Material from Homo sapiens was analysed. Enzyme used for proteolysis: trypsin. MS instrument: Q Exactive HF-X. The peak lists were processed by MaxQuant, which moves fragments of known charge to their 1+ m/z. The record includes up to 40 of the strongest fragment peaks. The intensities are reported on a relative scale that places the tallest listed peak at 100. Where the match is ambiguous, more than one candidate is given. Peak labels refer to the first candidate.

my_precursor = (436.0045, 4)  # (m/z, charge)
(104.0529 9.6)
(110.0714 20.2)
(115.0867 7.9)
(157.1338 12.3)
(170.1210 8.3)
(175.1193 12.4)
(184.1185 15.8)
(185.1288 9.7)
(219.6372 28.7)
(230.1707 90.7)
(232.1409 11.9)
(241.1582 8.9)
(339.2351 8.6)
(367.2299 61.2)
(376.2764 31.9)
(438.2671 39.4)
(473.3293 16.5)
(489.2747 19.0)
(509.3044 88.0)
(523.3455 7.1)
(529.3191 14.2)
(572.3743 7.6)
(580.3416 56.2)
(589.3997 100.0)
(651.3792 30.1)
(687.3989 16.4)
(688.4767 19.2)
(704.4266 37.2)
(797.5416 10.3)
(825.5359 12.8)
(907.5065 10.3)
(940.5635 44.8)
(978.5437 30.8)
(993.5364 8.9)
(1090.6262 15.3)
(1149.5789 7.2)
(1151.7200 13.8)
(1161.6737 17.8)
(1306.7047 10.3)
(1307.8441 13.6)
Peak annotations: immonium M (104.05), immonium H (110.07), int AL-CO (157.13), b1^2 (184.12), int AL (185.13), b2^2 (219.64), whole tag (230.17), a1 (339.24), b1 (367.23), y1 (376.28), b2 (438.27), y7^2 (489.27), b3 (509.30), y3-NH3 (572.37), b4 (580.34), y3 (589.40), b5 (651.38), y4-NH3 (687.40), y4 (704.43), y8 (1090.63), y9 (1161.67)
Top hit: [TMT6plex]-HAAAALAAMN[Deamidated]GRK[TMT6plex] - confident, 99%
Modified residues: a TMT 6/10/11-plex tag on the N-terminus, deamidation on N10 and a TMT 6/10/11-plex tag on K13
Chemical formula: C69[13C]8H131N21[15N]2O20S
Monoisotopic mass: 1739.9871 Da
Error: +1.1 ppm
Share of listed intensity explained: 73%
Bonds covered: 9 of 12
From protein: Cytotoxic granule associated RNA binding protein TIA1 (TIA1, P31483)
Measured neutral mass: 1739.989 Da